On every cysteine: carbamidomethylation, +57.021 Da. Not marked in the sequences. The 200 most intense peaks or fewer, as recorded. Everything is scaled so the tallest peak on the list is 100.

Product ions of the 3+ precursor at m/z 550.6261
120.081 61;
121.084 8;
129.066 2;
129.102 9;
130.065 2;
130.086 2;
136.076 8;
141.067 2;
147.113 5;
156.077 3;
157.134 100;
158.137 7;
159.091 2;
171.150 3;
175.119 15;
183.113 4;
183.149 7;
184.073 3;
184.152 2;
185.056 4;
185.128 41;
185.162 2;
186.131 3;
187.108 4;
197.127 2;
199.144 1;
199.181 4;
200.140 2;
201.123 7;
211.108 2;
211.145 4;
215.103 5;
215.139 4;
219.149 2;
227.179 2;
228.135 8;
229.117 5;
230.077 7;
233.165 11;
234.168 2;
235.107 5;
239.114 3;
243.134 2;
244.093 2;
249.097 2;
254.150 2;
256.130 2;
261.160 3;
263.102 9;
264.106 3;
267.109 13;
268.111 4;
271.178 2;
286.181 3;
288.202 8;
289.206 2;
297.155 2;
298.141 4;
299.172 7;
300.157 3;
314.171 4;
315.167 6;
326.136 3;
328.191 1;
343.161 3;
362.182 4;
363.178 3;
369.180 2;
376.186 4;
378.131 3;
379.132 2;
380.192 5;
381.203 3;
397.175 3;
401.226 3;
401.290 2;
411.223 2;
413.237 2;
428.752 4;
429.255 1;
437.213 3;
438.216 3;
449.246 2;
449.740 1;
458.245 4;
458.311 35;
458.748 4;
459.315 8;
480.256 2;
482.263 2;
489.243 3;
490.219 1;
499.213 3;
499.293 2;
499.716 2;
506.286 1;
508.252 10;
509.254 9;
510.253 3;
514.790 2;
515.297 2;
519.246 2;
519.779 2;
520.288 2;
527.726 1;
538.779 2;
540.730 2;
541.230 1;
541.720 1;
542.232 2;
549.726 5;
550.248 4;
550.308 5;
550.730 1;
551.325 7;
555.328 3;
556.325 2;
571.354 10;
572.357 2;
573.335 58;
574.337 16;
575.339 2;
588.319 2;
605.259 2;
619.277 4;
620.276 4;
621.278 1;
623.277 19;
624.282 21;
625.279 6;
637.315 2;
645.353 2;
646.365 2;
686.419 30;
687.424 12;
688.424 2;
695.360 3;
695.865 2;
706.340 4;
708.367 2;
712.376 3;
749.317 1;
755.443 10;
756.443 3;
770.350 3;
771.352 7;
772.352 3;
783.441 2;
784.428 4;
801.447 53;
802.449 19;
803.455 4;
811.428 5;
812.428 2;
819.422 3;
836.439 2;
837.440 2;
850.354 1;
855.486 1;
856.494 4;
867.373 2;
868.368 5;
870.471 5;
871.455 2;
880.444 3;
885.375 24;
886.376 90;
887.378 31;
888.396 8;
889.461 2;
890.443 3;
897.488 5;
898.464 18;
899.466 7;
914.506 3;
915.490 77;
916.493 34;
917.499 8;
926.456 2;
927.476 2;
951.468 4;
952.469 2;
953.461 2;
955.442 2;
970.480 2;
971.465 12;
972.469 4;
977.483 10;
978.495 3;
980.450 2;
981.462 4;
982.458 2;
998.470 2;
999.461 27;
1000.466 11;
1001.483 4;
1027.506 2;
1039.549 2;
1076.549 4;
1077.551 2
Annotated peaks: [(120.081, "imm F"), (121.084, "imm F M+1"), (136.076, "imm Y"), (233.165, "a2"), (234.168, "a2 M+1"), (261.160, "b2"), (376.186, "b3"), (437.213, "y7-NH3^2"), (489.243, "y8^2"), (538.779, "y9^2"), (588.319, "y10^2"), (695.360, "y12^2"), (695.865, "y12^2 M+1"), (706.340, "y5"), (819.422, "y6"), (890.443, "y7"), (977.483, "y8"), (978.495, "y8 M+1"), (1076.549, "y9"), (1077.551, "y9 M+1")]
Sequence: FLDVVVSALSRQYH[Oxidation]
Confidence: 25%
Not ruled out: anything else (75%)

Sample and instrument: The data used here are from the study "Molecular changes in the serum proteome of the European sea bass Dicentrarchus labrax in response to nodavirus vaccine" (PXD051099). This sample is of Dicentrarchus labrax origin. Conditions of this sample: material: blood serum. The protease here was trypsin. What were the spectra measured on? Orbitrap Exploris 480.